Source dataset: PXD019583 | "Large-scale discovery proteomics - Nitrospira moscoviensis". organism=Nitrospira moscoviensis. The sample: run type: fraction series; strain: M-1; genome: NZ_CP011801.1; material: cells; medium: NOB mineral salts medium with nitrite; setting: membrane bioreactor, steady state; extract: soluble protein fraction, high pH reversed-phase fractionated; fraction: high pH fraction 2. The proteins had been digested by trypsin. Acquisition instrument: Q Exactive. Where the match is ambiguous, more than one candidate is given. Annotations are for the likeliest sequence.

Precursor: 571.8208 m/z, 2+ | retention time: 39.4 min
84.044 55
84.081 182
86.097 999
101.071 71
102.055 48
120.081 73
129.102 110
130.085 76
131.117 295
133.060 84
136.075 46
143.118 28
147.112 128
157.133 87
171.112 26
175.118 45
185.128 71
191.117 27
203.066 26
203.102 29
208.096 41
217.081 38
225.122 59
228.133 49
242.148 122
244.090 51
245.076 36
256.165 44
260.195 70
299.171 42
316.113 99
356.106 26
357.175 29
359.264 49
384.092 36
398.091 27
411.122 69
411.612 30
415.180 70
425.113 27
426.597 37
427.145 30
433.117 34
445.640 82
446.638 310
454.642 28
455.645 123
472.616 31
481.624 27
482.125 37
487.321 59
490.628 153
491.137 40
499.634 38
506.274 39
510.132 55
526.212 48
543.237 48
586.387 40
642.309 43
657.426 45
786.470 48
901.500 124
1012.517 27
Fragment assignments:
| m/z | ion |
|---|---|
| 147.112 | y1 |
| 260.195 | y2 |
| 359.264 | y3 |
| 487.321 | y4 |
| 586.387 | y5 |
| 657.426 | y6 |
| 786.470 | y7 |
| 901.500 | y8 |
| 242.148 | b2 |
| 357.175 | b3 |
| 129.102 | y1-H2O |
| 130.085 | y1-NH3 |
| 1012.517 | y9-NH3 |
| 506.274 | y9-H2O²⁺ |
| 225.122 | b2-NH3 |
| 299.171 | int(AVQ) |
| 316.113 | int(DEA) |
| 415.180 | int(DEAV) |
| 84.044 | imm(E-H2O) |
| 84.081 | imm(K-NH3) |
| 86.097 | imm(L/I) |
| 101.071 | imm(Q) |
| 102.055 | imm(E) |
Best hit: LQDEAVQVLK [secure, 99%]
Modifications: none
Molecular formula: C50H87N13O17
Theoretical neutral mass: 1141.6343 Da
Error: -6.3 ppm
Explained intensity: 51%
Bonds covered: 8 of 9
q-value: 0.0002
Precursor neutral mass: 1141.627 Da